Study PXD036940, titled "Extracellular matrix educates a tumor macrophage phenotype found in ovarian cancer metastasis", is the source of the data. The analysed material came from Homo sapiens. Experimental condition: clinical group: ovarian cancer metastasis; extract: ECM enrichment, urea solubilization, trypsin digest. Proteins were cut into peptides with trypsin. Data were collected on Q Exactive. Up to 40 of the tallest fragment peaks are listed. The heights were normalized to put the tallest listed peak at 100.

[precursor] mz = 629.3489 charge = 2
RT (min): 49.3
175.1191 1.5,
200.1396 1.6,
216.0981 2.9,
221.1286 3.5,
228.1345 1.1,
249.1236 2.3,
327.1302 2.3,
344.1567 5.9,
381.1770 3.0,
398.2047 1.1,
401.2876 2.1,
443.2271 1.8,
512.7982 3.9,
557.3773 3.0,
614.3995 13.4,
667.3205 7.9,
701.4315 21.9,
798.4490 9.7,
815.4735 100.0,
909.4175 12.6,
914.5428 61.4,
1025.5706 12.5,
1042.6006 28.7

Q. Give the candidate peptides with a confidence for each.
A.
  TNQVNSGGVLLR - 0.99

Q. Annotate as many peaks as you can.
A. y_1 175.12 | internal-QV-CO 200.14 | b_2 216.10 | internal-QV 228.13 | b_3-NH3 327.13 | b_3 344.16 | y_3 401.29 | b_4 443.23 | y_10-H2O++ 512.80 | y_5 557.38 | y_6 614.40 | y_7 701.43 | y_8-NH3 798.45 | y_8 815.47 | y_9 914.54 | y_10-NH3 1025.57 | y_10 1042.60

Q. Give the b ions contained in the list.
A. b2, b3 and b4.